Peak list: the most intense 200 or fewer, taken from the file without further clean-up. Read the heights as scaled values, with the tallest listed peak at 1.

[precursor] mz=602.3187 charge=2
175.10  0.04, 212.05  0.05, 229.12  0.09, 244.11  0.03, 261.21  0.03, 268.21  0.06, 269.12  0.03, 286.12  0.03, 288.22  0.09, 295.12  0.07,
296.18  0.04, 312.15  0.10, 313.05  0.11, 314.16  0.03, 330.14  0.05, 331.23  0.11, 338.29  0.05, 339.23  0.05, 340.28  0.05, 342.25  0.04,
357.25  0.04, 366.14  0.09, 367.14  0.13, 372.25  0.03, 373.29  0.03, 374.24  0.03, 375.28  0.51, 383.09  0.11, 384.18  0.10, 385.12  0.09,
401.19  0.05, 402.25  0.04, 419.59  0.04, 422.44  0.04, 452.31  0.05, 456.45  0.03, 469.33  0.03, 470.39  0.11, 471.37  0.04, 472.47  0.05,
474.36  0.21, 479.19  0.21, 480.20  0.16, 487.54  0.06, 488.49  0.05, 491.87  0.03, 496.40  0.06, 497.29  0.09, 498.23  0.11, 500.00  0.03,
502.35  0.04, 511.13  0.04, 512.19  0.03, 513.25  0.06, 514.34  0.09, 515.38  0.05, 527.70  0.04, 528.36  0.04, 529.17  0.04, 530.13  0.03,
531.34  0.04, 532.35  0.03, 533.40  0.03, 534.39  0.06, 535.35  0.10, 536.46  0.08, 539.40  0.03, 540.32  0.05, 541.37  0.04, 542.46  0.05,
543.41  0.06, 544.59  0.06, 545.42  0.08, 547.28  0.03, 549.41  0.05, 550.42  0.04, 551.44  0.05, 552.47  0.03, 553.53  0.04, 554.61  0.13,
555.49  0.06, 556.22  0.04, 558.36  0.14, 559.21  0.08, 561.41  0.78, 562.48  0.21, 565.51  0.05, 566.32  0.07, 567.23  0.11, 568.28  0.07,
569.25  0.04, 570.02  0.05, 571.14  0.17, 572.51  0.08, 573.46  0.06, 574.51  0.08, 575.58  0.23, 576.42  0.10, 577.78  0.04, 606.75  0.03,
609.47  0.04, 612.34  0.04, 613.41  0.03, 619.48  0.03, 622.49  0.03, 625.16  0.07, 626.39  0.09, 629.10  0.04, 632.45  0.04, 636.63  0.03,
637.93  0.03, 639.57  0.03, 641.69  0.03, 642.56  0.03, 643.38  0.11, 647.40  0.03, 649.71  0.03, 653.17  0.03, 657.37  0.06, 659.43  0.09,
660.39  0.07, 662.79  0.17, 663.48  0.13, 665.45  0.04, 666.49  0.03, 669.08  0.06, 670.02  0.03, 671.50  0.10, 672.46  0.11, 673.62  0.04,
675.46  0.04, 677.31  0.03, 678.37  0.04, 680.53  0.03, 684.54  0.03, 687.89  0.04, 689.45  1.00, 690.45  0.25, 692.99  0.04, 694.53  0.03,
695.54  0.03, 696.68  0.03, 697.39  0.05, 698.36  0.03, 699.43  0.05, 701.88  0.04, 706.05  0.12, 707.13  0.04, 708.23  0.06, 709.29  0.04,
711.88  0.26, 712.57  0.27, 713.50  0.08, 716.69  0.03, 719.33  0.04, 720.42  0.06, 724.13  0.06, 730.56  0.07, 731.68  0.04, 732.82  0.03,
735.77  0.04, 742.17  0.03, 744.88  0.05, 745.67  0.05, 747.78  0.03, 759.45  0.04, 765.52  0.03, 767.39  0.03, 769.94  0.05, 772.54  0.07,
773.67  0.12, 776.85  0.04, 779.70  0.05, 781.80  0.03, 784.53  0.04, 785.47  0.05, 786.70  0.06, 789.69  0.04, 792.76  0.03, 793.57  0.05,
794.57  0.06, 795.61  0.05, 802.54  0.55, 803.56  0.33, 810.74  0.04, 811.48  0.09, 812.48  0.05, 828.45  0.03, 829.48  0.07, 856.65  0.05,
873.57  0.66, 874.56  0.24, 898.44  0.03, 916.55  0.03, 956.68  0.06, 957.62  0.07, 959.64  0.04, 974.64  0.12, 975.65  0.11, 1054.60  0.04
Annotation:
175.10,y1
229.12,b2
288.22,y2
312.15,b3-H2O
375.28,y3
401.19,b4
474.36,y4
497.29,b5-NH3
514.34,b5
543.41,y5-H2O
545.42,y10²⁺
561.41,y5
562.48,y5 iso1
626.39,b6-NH3
643.38,b6
672.46,y6-H2O
673.62,y6-H2O iso1
690.45,y6
803.56,y7
811.48,b8-H2O
829.48,b8
874.56,y8
898.44,b9-H2O
916.55,b9
957.62,y9-H2O
975.65,y9
Call: NNTALQ(deam)SVSLR (0.60); else NN(deam)TALQSVSLR (0.15); else N(deam)NTALQSVSLR (0.05); else something unlisted (0.20)
Precursor neutral mass: 1202.623 Da

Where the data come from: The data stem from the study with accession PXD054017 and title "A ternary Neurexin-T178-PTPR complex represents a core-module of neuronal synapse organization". Organisms in this study: Mus musculus and Rattus norvegicus. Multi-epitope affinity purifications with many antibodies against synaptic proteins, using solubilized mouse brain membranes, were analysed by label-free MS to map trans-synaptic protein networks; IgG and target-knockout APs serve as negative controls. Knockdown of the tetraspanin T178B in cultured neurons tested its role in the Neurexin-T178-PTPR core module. Recorded for this sample: material: brain membrane fraction; genotype: NRX3 knockout; treatment: affinity purification with anti-NRX3; method: Orbitrap Elite, CID top10. Cleaved with trypsin. Frag. method: CID. Fragments were measured at unit resolution, so match them within 0.5 m/z.